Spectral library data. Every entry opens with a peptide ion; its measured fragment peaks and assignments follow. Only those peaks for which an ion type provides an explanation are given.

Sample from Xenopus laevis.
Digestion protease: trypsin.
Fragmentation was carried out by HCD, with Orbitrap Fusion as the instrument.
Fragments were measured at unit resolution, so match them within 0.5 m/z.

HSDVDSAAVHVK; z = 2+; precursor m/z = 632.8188
129.12	44	y1-H2O
147.07	37	y1
225.12	64	b2
246.25	25	y2
383.10	45	y3
410.90	18	a4
510.40	100	b10++
554.10	36	b5
623.61	78	p-H2O++
624.26	67	y6
783.14	31	b8
854.21	25	a9
864.35	32	b9-H2O
882.21	63	b9
883.32	30	b9 iso1
1040.59	31	y10
1127.40	54	y11
Certainty: 99%

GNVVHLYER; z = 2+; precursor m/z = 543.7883
155.01	8	b2-NH3
172.00	59	b2
175.09	23	y1
243.06	11	a3
271.10	43	b3
342.14	3	a4
359.21	60	y5++
370.24	3	b4
408.79	20	y6++
458.06	8	y7++
467.16	25	y3
468.20	6	y3 iso1
479.12	5	a5
507.20	10	b5
580.18	43	y4
581.20	16	y4 iso1
620.34	4	b6
700.20	7	y5-NH3
717.26	100	y5
718.25	47	y5 iso1
799.39	4	y6-NH3
816.32	44	y6
817.31	26	y6 iso1
915.51	10	y7
916.45	6	y7 iso1
Certainty: 99%

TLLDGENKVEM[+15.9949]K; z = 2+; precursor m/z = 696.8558
129.10	29	y1-H2O
147.03	14	y1
187.11	100	a2
215.11	77	b2
294.07	16	y2
405.07	10	y3-H2O
533.32	15	y9++
589.62	33	y10++
646.37	11	y11++
764.32	10	y6
950.24	20	y8
951.40	13	y8 iso1
1065.36	30	y9
1066.28	19	y9 iso1
1178.43	24	y10
1179.45	18	y10 iso1
Certainty: 99%